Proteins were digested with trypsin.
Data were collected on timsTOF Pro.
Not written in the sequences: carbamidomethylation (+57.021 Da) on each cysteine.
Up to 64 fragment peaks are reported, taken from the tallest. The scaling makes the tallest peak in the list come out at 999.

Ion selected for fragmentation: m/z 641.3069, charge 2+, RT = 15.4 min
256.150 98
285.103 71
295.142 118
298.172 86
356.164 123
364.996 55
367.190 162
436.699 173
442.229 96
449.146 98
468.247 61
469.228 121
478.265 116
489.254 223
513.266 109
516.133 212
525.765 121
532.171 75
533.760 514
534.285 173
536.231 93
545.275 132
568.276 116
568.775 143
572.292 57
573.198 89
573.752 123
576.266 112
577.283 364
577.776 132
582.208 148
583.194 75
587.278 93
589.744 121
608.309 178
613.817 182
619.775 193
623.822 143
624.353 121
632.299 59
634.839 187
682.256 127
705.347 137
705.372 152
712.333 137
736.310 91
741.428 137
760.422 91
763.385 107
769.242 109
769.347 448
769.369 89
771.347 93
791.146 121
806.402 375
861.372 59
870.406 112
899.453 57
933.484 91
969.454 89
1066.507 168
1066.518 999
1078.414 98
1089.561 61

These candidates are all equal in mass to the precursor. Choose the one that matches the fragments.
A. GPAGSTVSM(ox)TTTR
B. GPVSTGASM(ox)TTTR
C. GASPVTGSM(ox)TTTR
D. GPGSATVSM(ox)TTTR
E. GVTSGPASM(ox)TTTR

Candidate C.

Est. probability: 0.99
Labelled peaks: 295.142 (b4-H2O); 442.229 (internal PVTGS); 478.265 (y4); 513.266 (b6); 533.760 (y10++); 568.276 (y11-H2O++); 568.775 (y11-NH3++); 577.283 (y11++); 632.299 (prec-H2O++); 705.347 (y7-CH4SO); 712.333 (y6); 769.347 (y7); 806.402 (y8-CH4SO); 870.406 (y8); 969.454 (y9); 1066.518 (y10)